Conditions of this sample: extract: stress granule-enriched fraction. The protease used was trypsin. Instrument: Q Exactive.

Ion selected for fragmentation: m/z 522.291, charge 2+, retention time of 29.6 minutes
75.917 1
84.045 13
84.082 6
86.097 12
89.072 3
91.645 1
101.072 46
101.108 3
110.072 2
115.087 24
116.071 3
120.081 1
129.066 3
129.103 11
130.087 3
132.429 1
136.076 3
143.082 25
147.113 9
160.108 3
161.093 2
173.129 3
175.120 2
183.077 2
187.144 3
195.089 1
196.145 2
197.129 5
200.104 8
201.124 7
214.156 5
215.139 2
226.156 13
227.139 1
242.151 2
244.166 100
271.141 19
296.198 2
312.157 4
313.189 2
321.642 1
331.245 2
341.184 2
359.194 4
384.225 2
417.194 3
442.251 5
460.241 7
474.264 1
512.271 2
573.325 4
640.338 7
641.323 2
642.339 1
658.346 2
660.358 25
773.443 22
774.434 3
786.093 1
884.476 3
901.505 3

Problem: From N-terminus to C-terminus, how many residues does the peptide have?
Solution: Length: 10 residues.

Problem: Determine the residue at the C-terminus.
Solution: Lysine, K.

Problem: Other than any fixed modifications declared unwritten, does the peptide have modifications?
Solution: No modification to report.

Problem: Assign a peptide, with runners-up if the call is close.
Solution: AAQLSLTDPK
Match probability: 99%

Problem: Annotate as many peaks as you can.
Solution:
m/z 84.045: imm. Q-NH3
m/z 84.082: imm. K-NH3
m/z 86.097: imm. L/I
m/z 101.072: imm. Q
m/z 101.108: imm. K
m/z 115.087: a2
m/z 129.103: y1-H2O
m/z 130.087: y1-NH3
m/z 143.082: b2
m/z 147.113: y1
m/z 173.129: int LS-CO
m/z 187.144: int LT-CO
m/z 197.129: int LT-H2O
m/z 200.104: int AQ
m/z 201.124: int LS
m/z 214.156: int QL-CO
m/z 215.139: int LT
m/z 226.156: y2-H2O
m/z 227.139: y2-NH3
m/z 242.151: int QL
m/z 244.166: y2
m/z 271.141: b3
m/z 313.189: int AQL
m/z 341.184: y3-H2O
m/z 359.194: y3
m/z 384.225: b4
m/z 442.251: y8-H2O²⁺
m/z 460.241: y4
m/z 573.325: y5
m/z 660.358: y6
m/z 773.443: y7
m/z 884.476: y8-NH3
m/z 901.505: y8

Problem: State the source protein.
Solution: Uncharacterized protein (FUG_LOCUS511667, A0A2H3HBU0, Gibberella zeae), residues 21 to 30.

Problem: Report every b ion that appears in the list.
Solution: b2, b3 and b4.

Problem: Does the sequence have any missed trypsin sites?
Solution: Missed sites: 0.